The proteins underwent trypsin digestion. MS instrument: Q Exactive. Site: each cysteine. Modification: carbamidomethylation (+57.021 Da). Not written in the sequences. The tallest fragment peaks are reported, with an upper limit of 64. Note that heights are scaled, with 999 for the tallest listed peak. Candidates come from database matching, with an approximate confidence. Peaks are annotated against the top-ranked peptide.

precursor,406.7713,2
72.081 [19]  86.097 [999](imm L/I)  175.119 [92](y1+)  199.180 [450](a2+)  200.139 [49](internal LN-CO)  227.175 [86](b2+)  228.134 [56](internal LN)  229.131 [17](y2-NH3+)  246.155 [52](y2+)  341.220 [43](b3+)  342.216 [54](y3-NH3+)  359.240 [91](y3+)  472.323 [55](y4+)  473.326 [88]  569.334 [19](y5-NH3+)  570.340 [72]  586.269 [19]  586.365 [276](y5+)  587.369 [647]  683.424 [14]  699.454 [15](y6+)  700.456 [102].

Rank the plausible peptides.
{"LLNLLAR": "99%"}

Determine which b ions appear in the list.
b2 and b3.

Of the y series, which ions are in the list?
y1, y2, y3, y4, y5 and y6.

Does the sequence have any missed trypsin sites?
None present.